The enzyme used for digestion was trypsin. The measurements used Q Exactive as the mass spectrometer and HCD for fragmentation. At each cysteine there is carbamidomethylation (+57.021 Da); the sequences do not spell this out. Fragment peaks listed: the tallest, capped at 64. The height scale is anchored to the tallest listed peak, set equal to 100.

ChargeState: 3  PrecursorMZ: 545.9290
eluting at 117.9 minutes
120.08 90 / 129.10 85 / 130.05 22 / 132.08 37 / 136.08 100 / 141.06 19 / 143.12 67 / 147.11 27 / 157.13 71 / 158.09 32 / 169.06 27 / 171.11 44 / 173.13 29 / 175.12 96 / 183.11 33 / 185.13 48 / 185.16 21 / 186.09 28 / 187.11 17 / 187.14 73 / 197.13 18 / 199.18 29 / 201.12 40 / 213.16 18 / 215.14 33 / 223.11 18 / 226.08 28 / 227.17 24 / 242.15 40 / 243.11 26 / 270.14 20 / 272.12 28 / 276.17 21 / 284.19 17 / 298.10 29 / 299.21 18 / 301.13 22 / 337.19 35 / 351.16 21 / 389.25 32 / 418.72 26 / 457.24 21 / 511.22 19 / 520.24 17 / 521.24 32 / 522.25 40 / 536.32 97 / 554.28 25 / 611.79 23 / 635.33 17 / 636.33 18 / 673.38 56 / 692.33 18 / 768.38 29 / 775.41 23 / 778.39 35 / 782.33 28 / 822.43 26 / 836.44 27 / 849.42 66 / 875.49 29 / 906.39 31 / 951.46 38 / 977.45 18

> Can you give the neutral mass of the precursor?
The m/z less the proton mass (1.00728), all multiplied by 3, is 1634.765 Da.

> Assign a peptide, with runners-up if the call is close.
QGEVDGVDYHFLTR - 99%

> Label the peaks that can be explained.
136.08 -> imm. Y | 536.32 -> y4 | 175.12 -> y1 | 120.08 -> imm. F | 673.38 -> y5 | 951.46 -> y7 | 337.19 -> y5^2 | 158.09 -> a2 | 389.25 -> y3 | 298.10 -> b3-NH3 | 186.09 -> b2 | 272.12 -> VDG internal | 782.33 -> b8-H2O | 169.06 -> b2-NH3 | 836.44 -> y6 | 418.72 -> y6^2 | 554.28 -> y9^2 | 611.79 -> y10^2 | 276.17 -> y2 | 511.22 -> b5-H2O

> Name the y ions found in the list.
y1, y2, y3, y4, y5, y6, y7, y9 and y10.

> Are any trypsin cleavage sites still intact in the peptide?
Missed cleavages: none.

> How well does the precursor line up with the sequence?
Calc. m/z 545.9302, error -2.3 ppm.